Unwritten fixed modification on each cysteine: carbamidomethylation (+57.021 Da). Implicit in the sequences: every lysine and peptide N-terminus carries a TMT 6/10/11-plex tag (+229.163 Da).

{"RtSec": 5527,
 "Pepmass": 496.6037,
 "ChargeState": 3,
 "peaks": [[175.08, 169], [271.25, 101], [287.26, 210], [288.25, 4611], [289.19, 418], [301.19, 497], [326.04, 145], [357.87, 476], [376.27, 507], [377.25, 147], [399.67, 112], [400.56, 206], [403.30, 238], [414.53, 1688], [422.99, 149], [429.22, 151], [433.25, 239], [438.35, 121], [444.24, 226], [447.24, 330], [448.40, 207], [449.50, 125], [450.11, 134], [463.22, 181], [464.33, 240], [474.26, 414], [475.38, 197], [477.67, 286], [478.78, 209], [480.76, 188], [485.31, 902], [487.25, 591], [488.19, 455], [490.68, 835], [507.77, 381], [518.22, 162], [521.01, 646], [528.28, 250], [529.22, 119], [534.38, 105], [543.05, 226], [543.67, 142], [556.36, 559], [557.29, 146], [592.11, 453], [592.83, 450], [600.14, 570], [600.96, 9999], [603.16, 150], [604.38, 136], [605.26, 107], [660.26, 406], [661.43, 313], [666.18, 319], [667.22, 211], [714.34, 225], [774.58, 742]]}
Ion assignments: 288.25 = y2 | 403.30 = y3 | 474.26 = y4 | 660.26 = y5 | 774.58 = y6 | 444.24 = y7^2 | 556.36 = y9^2 | 464.33 = b2 | 714.34 = b4 | 414.53 = b5^2 | 507.77 = b6^2 | 600.96 = b8^2 | 490.68 = precursor-H2O^3
Putative peptide: FSHLNWADIR (0.99)
Chemical formula: C66[13C]4H103N18[15N]O17 | Mass error: +0.6 ppm | Explained intensity: 63% | From protein: RNA ligase domain-containing protein (PAPYR_4032, A0ABQ8UL70) | Residues: 147-156 | Observed mass: 1486.789 Da

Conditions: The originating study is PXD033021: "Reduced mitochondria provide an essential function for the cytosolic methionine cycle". The sample material stems from Paratrimastix pyriformis. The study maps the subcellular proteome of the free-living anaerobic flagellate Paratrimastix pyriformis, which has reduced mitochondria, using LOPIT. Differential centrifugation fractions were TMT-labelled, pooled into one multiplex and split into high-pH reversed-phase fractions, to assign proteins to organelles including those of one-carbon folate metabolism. Experimental condition: material: cells; tmt channels: differential centrifugation subcellular fractions (LOPIT). Protease for the digest: trypsin. Peptides were fragmented with CID and the spectra were recorded on Orbitrap Fusion. MS2 resolution: low (0.5 m/z tolerance).